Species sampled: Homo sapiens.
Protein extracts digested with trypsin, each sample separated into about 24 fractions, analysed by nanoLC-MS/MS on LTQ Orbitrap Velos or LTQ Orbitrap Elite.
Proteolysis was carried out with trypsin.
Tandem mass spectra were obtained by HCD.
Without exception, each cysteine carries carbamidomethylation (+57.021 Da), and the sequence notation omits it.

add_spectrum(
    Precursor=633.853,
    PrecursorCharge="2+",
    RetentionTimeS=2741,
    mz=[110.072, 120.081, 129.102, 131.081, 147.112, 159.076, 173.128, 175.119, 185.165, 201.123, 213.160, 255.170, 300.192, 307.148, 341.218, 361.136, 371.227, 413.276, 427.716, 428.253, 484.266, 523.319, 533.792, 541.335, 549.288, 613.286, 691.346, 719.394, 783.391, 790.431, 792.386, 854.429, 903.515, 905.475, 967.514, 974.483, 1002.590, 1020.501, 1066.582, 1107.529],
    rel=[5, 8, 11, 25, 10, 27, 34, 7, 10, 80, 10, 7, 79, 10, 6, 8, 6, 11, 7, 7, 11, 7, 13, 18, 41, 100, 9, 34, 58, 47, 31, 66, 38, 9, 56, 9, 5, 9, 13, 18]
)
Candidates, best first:
1. SLVLAGIPHGM[Oxidation]R: near certain, 99%
Modified residues: oxidation on M11
Calculated monoisotopic mass: 1265.6914 Da
Cleavages seen: 7 of 11
From protein: Small G protein signaling modulator 3 (SGSM3, Q96HU1)
Precursor neutral mass: 1265.691 Da
Residues the ladder does not order: S1-L2, P8-M11
Labelled peaks: immonium H at 110.072 | a2 at 173.128 | y1 at 175.119 | int LV-CO at 185.165 | b2 at 201.123 | int LV at 213.160 | b3 at 300.192 | int VLAG at 341.218 | b4 at 413.276 | y8++ at 427.716 | y9++ at 484.266 | b6-H2O at 523.319 | y10++ at 533.792 | b6 at 541.335 | y5-CH4SO at 549.288 | y5 at 613.286 | y7-CH4SO at 719.394 | y7 at 783.391 | y8-CH4SO at 790.431 | y8 at 854.429 | y9-CH4SO at 903.515 | y9 at 967.514 | y10-CH4SO at 1002.590 | y10 at 1066.582